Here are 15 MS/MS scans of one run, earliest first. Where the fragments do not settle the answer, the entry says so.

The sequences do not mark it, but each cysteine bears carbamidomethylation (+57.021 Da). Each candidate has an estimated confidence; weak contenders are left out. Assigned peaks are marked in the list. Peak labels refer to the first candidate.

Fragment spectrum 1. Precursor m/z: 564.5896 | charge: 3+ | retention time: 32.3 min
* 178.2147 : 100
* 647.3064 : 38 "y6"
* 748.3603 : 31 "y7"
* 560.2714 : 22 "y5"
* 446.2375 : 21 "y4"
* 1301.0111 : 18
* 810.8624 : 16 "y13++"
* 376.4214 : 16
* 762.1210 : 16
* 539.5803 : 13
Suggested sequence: AGEK[+114.0429]HCFTSNEAAR
Conf.: fairly confident

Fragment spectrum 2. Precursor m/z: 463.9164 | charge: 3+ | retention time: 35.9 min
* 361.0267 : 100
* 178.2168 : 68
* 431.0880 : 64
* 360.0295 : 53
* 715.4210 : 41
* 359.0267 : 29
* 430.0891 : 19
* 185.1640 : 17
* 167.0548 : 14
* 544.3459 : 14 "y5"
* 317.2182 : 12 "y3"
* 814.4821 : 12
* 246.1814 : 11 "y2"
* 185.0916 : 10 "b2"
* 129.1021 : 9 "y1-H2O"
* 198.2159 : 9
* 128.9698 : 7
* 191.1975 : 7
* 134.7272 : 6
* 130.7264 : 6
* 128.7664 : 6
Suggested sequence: SPASSSSK[+114.0429]NLAVK
Conf.: fairly confident

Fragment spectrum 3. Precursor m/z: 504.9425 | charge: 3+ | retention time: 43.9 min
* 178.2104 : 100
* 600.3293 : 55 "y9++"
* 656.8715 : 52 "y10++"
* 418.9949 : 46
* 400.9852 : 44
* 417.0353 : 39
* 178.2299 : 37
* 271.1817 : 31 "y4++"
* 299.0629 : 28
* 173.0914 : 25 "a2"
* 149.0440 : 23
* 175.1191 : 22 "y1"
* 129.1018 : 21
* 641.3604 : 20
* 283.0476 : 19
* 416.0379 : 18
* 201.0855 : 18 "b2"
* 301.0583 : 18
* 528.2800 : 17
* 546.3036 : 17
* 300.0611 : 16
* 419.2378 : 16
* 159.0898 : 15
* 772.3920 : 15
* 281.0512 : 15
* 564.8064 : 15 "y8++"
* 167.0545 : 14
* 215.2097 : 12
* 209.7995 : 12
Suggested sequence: AELAK[+114.0429]ETDPLRR
Conf.: fairly confident

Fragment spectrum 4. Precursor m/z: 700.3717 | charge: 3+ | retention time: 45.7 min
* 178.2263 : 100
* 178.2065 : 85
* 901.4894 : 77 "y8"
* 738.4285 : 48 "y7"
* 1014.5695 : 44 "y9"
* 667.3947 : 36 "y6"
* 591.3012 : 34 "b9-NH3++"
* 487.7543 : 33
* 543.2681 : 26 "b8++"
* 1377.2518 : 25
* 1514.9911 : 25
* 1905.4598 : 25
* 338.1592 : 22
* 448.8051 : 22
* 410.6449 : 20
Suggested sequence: RQETK[+114.0429]EAQLYAAQAHLK
Conf.: fairly confident

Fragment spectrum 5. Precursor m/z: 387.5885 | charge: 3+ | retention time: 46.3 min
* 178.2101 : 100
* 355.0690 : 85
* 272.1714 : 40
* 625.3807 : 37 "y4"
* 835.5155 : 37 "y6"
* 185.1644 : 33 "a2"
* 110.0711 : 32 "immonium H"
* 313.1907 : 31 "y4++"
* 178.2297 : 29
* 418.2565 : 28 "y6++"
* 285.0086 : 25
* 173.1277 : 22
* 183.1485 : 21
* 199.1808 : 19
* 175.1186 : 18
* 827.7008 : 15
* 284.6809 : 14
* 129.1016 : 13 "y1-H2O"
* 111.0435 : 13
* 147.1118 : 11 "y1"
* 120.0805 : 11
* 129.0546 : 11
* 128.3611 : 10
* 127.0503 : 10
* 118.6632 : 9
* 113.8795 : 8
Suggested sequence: VLLPLHK[+114.0429]VK
Conf.: fairly confident

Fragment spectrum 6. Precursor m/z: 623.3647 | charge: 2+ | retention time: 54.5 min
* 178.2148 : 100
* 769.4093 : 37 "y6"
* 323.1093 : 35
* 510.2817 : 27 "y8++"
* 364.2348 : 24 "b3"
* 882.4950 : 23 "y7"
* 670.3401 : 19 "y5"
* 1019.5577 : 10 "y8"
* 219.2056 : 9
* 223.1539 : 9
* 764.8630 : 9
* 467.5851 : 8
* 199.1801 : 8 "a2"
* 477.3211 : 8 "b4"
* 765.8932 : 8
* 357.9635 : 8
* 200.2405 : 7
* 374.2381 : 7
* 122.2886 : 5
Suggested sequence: LLHLVWTHAR
Conf.: fairly confident

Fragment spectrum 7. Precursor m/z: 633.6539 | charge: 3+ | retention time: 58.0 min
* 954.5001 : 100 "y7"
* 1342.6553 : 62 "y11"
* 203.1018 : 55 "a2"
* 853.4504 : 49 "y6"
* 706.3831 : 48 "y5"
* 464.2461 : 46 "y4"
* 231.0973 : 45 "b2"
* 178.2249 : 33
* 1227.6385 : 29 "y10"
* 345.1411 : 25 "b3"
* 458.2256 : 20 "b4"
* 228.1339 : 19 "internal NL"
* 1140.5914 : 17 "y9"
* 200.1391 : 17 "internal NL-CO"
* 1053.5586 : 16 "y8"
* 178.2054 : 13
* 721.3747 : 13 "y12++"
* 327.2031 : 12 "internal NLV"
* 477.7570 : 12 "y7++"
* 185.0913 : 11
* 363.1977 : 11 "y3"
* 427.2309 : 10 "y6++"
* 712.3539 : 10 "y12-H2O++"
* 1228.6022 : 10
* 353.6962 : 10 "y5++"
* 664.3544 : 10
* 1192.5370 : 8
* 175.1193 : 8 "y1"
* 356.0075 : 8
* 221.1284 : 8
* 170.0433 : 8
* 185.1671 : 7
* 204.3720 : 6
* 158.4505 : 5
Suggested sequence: TENLVDSSVTFK[+114.0429]TTSR
Conf.: confident

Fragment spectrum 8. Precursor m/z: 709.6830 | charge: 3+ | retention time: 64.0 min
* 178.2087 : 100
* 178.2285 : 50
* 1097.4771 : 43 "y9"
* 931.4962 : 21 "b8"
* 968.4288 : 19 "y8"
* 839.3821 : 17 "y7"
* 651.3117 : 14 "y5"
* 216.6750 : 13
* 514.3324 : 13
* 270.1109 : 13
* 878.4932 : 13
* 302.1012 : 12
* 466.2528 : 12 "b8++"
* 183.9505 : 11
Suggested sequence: LQK[+114.0429]GGLGYVEETSEFEAR
Conf.: fairly confident

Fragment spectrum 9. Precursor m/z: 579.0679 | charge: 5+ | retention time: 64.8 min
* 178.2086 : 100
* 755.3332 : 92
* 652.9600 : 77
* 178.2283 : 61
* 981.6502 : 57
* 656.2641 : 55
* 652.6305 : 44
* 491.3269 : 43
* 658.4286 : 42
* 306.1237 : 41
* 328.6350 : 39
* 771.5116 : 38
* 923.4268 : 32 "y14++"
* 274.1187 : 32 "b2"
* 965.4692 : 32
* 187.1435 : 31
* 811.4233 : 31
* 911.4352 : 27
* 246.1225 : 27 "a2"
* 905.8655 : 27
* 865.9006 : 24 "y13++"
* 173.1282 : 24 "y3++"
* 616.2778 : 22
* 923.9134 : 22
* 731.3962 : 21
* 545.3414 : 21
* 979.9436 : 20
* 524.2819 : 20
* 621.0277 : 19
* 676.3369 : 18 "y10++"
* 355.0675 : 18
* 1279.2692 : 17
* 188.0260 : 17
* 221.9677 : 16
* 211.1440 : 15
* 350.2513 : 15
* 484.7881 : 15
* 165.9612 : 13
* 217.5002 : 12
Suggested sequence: SWMEGLTLQDYSEHCK[+114.0429]HNESVVK
Conf.: tentative
Runners-up: SWMEGLTLQDYSEHCKHNESVVK[+114.0429] (doubtful)

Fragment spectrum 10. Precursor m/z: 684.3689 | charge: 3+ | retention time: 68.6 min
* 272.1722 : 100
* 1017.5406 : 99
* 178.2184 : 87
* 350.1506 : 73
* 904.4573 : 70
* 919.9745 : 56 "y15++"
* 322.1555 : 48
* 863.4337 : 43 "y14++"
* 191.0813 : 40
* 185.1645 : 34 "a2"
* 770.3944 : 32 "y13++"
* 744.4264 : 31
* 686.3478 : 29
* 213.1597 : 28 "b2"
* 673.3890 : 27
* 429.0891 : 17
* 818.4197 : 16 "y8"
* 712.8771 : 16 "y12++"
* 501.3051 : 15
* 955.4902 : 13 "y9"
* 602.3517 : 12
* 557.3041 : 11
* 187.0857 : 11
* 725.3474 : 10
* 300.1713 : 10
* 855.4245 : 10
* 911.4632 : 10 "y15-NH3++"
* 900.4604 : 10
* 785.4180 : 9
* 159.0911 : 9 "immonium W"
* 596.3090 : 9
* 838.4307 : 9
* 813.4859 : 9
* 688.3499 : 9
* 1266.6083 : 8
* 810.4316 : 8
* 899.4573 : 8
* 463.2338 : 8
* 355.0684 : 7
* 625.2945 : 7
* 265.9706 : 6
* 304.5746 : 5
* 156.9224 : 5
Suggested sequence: LVLWDINK[+114.0429]HGLEETAAK
Conf.: fairly confident
Another precursor seems to contribute: YWLCAATGPSIK, 2+, precursor 683.85. Ions: 350.1506: b2, 463.2338: b3, 501.3051: y5, 602.3517: y6, 673.3890: y7, 744.4264: y8, 904.4573: y9, 1017.5406: y10

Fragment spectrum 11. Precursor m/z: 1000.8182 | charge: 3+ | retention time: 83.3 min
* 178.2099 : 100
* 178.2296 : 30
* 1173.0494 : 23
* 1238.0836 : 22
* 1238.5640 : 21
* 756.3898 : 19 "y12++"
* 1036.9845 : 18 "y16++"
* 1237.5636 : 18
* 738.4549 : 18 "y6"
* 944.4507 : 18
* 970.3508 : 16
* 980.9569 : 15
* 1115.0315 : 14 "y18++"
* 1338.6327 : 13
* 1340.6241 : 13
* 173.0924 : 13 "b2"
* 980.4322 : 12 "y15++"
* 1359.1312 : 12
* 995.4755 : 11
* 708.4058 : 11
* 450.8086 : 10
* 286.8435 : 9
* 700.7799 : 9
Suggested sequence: TALK[+114.0429]EDGVLCCQGECQWLHLDLIK
Conf.: fairly confident

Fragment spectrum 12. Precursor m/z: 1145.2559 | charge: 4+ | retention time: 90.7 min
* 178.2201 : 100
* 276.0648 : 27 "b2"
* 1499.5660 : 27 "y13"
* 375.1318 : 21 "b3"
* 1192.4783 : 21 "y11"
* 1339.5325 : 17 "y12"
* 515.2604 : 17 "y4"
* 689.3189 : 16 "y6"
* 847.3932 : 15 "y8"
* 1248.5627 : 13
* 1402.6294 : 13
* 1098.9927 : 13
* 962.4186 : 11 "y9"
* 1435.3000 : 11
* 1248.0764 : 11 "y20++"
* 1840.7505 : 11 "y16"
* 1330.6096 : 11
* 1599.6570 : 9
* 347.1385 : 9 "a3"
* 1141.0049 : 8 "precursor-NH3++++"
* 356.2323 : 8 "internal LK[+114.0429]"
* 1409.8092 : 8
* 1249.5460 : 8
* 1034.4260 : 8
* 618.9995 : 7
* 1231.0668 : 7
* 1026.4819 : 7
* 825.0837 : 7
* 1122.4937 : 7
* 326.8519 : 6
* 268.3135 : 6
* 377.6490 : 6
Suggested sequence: CDVTDNQSEVADKTEDYLWLK[+114.0429]LNQVCFDDDGTSSPQDR
Conf.: tentative
Runners-up: CDVTDNQSEVADK[+114.0429]TEDYLWLKLNQVCFDDDGTSSPQDR (doubtful)

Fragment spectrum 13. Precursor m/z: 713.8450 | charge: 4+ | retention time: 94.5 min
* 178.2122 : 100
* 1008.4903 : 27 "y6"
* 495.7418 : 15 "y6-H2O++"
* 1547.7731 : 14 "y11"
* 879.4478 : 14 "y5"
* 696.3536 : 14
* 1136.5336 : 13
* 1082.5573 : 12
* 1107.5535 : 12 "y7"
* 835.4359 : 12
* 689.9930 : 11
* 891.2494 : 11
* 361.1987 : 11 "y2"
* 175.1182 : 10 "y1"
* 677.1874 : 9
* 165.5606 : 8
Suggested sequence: ADYFNMPVHMVPTELVEK[+114.0429]EFWR
Conf.: fairly confident

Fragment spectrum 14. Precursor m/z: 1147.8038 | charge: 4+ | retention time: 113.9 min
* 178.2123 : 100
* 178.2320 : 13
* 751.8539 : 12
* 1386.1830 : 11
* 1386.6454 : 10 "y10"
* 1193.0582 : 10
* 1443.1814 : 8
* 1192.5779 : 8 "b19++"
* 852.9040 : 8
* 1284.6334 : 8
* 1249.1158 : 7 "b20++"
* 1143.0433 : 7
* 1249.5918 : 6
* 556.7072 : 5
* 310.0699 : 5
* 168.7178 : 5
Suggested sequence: AEPLETFPFDQSK[+114.0429]ERLSMYLMKADLM[+15.9949]PFLYWNM[+15.9949]MLR
Conf.: doubtful
Runners-up: AEPLETFPFDQSK[+114.0429]ERLSMYLMKADLM[+15.9949]PFLYWNMM[+15.9949]LR (doubtful); TPLVSSPM[+15.9949]DTVTEAGMAIAMALTGGIGFIHHNCTPEFQANEVR isolated at M+1 (doubtful); AEPLETFPFDQSK[+114.0429]ERLSMYLM[+15.9949]KADLM[+15.9949]PFLYWNMMLR (doubtful)

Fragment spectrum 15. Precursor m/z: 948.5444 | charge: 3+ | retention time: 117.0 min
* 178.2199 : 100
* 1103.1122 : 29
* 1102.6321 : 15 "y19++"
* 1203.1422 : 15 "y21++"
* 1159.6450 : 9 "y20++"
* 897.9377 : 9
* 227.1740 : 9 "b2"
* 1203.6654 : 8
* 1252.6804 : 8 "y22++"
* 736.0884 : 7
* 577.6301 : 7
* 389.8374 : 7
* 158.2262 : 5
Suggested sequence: LLIVSNPVDILTYVAWKISGFPKNR
Conf.: tentative

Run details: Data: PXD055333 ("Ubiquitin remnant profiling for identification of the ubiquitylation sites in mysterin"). The sample was sourced from Homo sapiens. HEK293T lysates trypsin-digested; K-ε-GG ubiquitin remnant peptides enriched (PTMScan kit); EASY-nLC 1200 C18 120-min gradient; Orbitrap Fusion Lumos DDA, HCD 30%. Experimental condition: strain: HEK293T; material: cells; genotype: mysterin RING finger and RZ finger mutant (H4014N/H4509A) overexpression; extract: K-ε-GG ubiquitin remnant peptide enrichment. Enzymatic digestion was performed using trypsin. Recorded with HCD fragmentation (instrument: Orbitrap Fusion Lumos).